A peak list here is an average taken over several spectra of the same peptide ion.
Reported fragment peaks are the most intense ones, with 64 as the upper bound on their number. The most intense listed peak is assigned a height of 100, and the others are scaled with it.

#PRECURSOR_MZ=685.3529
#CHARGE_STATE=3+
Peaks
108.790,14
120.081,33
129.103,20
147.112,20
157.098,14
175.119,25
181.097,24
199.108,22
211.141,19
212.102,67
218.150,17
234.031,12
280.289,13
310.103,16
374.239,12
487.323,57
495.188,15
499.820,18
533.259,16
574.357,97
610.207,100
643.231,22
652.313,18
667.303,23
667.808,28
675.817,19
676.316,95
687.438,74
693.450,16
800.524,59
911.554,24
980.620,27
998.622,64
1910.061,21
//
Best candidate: E[Glu->pyro-Glu]GDPNDFADIPTLLSGLVAK (high)
Molecular formula: C92H144N22O31; Theoretical neutral mass: 2053.0368 Da; Species: Escherichia coli; Residues the ladder does not order: E1-N5, F7-I10, P11-T12, G16-V18
Peak annotations: immonium F at 120.081, y1-18 at 129.103, y1 at 147.112, int. PT-18 at 181.097, int. PT at 199.108, int. IP at 211.141, int. PN at 212.102, y2 at 218.150, y5 at 487.323, b5 at 495.188, y10(2+) at 499.820, y6 at 574.357, b6 at 610.207, y7 at 687.438, y8 at 800.524, y10-18 at 980.620, y10 at 998.622

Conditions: The analysed material came from Escherichia coli. For these spectra the fragmentation method was HCD.